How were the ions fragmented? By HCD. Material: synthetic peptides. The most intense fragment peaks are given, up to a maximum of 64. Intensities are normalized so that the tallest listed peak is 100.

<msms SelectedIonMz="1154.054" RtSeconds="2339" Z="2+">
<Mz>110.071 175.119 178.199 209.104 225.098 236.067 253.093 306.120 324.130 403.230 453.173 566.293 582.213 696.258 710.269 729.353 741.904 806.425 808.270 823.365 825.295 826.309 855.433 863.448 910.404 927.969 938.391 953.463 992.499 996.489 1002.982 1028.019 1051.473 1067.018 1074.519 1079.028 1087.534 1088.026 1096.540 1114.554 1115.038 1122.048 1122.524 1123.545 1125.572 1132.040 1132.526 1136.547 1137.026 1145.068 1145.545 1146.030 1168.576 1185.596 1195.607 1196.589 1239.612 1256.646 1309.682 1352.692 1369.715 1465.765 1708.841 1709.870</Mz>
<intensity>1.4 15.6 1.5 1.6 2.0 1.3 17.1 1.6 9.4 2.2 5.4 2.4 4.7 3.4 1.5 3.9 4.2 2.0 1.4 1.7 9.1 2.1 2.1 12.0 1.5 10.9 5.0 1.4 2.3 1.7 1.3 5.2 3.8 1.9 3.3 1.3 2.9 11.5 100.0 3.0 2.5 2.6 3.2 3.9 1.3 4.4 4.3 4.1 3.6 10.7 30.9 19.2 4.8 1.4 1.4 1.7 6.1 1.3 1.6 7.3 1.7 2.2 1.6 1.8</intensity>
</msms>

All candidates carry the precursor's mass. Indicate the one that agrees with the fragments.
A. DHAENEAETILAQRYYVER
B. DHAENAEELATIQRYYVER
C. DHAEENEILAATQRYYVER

DHAEENEILAATQRYYVER, listed as C. The b and y ion matches total 14 for A, 12 for B and 24 for C.

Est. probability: 0.99
Peaks accounted for: 1096.540 -> y(18)^2 | 1145.545 -> precursor-17^2 | 253.093 -> b(2) | 175.119 -> y(1) | 863.448 -> y(14)^2 | 1088.026 -> y(18)-17^2 | 927.969 -> y(15)^2 | 1145.068 -> precursor-18^2 | 324.130 -> b(3) | 825.295 -> b(7) | 1352.692 -> y(11)-17 | 1239.612 -> y(10)-17 | 453.173 -> b(4) | 1028.019 -> y(17)^2 | 938.391 -> b(8) | 1168.576 -> y(9)-17 | 582.213 -> b(5) | 741.904 -> y(12)^2 | 729.353 -> y(5) | 1051.473 -> b(9) | 696.258 -> b(6) | 1122.524 -> b(10) | 1114.554 -> y(8) | 1087.534 -> y(18)-18^2 | 566.293 -> y(4) | 992.499 -> y(16)^2 | 403.230 -> y(3) | 1465.765 -> y(12)-17 | 225.098 -> a(2) | 806.425 -> y(13)^2 | 1369.715 -> y(11) | 996.489 -> y(7)-17 | 1708.841 -> y(14)-17 | 209.104 -> int HA | 306.120 -> b(3)-18 | 808.270 -> b(7)-17 | 110.071 -> Imm-H | 1185.596 -> y(9) | 1256.646 -> y(10)